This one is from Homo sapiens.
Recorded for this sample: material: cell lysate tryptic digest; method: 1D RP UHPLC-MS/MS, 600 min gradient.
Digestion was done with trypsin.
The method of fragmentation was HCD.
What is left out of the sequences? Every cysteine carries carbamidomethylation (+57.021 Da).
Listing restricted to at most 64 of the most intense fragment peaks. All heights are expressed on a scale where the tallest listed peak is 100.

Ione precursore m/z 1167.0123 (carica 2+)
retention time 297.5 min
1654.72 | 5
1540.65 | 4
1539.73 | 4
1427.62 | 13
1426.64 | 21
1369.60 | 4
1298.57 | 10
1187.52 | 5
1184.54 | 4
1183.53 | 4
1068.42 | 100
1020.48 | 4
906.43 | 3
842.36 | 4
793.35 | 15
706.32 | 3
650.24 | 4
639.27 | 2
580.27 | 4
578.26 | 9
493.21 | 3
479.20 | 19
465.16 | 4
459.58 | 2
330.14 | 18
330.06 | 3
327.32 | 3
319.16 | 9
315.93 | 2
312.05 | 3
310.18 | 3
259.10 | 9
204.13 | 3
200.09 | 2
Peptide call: (+43.01)-TGGAYGEDLGADYNLSQVCDGK
Reliability: 99%
Modified residues: carbamylation on the N-terminus | Elemental formula: C96H145N27O39S | Calculated monoisotopic mass: 2331.9914 Da | Mass error: +8.0 ppm | Species: Homo sapiens | Observed mass: 2332.010 Da
Peaks accounted for:
y2: 204.13
b3: 259.10
y3: 319.16
b4: 330.14
int. YGED: 465.16
y4: 479.20
b5: 493.21
y5: 578.26
y6: 706.32
y7: 793.35
y8: 906.43
y9: 1020.48
y10: 1183.53
y10 isotope: 1184.54
y11: 1298.57
y12: 1369.60
y13: 1426.64
y14: 1539.73
b15: 1540.65
y15: 1654.72